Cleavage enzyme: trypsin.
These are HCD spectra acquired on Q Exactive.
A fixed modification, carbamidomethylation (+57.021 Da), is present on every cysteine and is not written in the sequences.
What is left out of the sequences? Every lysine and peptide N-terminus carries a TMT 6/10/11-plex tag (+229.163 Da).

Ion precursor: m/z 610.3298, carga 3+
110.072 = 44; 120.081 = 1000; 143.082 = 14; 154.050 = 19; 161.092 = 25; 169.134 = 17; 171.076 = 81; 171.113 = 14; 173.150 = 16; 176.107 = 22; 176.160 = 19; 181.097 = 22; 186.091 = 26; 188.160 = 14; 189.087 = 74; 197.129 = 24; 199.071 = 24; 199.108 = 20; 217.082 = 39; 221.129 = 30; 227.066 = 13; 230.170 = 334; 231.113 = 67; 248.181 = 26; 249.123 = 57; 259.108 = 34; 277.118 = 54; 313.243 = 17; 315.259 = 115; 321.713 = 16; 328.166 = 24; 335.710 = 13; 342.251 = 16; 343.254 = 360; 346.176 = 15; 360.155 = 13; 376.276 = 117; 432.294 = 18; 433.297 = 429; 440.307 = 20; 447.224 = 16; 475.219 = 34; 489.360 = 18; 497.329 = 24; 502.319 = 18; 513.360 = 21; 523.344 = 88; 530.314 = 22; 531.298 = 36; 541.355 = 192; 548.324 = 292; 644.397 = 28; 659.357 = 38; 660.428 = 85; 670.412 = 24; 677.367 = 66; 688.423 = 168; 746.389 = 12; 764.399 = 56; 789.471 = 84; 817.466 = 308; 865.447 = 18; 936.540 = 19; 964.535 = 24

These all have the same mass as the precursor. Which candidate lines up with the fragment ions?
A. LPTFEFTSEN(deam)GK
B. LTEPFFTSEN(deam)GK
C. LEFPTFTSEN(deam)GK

Option A, LPTFEFTSEN(deam)GK.

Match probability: 99%
Fragment ions:
  120.081 F immonium
  161.092 internal TS-CO
  171.076 internal TS-H2O
  171.113 internal PT-CO
  181.097 internal PT-H2O
  189.087 internal TS
  199.071 internal SE-H2O
  199.108 internal PT
  217.082 internal SE
  221.129 internal TF-CO
  230.170 tag ion
  231.113 internal TF-H2O
  249.123 internal TF
  259.108 internal FE-H2O
  277.118 internal FE
  315.259 a1
  328.166 internal PTF-H2O
  343.254 b1
  346.176 internal PTF
  376.276 y1
  433.297 y2
  440.307 b2
  475.219 internal PTFE
  513.360 a3
  523.344 b3-H2O
  530.314 y3-H2O
  531.298 y3-NH3
  541.355 b3
  548.324 y3
  659.357 y4-H2O
  660.428 a4
  670.412 b4-H2O
  677.367 y4
  688.423 b4
  746.389 y5-H2O
  764.399 y5
  789.471 a5
  817.466 b5
  865.447 y6
  936.540 a6
  964.535 b6